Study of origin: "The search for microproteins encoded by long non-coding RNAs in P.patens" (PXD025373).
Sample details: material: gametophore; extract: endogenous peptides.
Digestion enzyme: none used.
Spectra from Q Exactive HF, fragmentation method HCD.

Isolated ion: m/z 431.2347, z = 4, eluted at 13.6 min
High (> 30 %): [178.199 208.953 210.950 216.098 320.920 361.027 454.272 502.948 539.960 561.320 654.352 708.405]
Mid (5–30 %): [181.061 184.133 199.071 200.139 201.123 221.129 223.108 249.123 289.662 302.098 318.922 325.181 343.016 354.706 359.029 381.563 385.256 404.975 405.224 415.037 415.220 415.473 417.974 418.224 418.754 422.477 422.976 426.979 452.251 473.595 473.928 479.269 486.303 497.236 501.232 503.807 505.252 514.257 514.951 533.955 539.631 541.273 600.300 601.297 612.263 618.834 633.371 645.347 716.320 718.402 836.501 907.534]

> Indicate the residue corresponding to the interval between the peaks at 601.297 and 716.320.
Gap of 115.023 observed, consistent with residue mass 115.027 for aspartate (D).

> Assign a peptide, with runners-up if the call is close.
SQAKADDVAKGAKKTFG - 0.99

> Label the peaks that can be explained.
[(199.071, "b_2-NH3"), (216.098, "b_2"), (223.108, "y_2"), (302.098, "int. ADD"), (354.706, "y_7 2+"), (385.256, "int. KGAK"), (418.754, "y_8 2+"), (426.979, "prec-NH3 4+"), (452.251, "y_4"), (454.272, "y_9 2+"), (479.269, "y_14 3+"), (502.948, "y_15 3+"), (503.807, "y_10 2+"), (561.320, "y_11 2+"), (601.297, "b_6"), (618.834, "y_12 2+"), (633.371, "y_6-H2O"), (645.347, "y_13-H2O 2+"), (654.352, "y_13 2+"), (708.405, "y_7"), (716.320, "b_7"), (718.402, "y_14 2+"), (836.501, "y_8"), (907.534, "y_9")]

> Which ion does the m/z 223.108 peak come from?
m/z 223.108 represents y_2, namely the last 2 residues (FG), charge 1+.

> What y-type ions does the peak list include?
y2, y4, y7, y8, y9, y10, y11, y12, y13, y14 and y15.

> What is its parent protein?
Uncharacterized protein (LOC112281944, A9RJU4), residues 194 to 210.

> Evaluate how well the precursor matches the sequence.
Since the calculated m/z is 431.2350, the error works out to -0.6 ppm.